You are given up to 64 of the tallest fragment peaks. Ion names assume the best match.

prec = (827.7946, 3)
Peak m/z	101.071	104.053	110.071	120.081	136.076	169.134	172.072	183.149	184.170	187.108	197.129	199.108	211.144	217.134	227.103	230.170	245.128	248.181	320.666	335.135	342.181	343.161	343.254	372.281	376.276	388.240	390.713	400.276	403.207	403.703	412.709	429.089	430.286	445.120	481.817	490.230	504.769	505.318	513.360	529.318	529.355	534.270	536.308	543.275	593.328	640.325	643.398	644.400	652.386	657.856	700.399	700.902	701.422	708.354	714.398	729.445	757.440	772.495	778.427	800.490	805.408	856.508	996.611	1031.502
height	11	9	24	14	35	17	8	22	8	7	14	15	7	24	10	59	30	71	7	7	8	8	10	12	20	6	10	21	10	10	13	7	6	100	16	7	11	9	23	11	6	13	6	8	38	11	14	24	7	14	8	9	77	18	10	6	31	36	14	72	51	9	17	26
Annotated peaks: 376.276 y1 | 536.308 y2 | 593.328 y3 | 708.354 y4 | 805.408 y5 | 403.207 y5(2+) | 1031.502 y7 | 400.276 b2 | 513.360 b3 | 644.400 b4 | 701.422 b5 | 800.490 b6 | 996.611 b8 | 372.281 a2 | 772.495 a6 | 342.181 internal-PFP | 104.053 immonium M | 120.081 immonium F | 230.170 tag ion
Match: (tmt)-GILMGVPVPFPIPEPDGC(cam)K(tmt)
Reliability: 0.99
Close rivals: none
Modifications: a TMT 6/10/11-plex tag on the N-terminus, carbamidomethylation on C18 and a TMT 6/10/11-plex tag on K19 | Molecular formula: C109[13C]8H187N23[15N]2O29S2 | Error: +1.7 ppm | Explained intensity: 44% | Cleavages seen: 12 of 18 | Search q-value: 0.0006 | Protein: NPC intracellular cholesterol transporter 2 (NPC2, P61916) | Residues: 76-94 | Species: Homo sapiens | Neutral mass: 2480.362 Da | Residues whose order the peaks leave open: G1-I2, P7-V8, P9-I12, P13-E14

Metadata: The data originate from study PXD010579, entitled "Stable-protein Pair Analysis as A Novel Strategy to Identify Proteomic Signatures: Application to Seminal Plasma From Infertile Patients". The sample was obtained from Homo sapiens. Sample conditions: material: seminal plasma. The protease used was trypsin. Recorded with HCD fragmentation (instrument: LTQ Orbitrap Velos).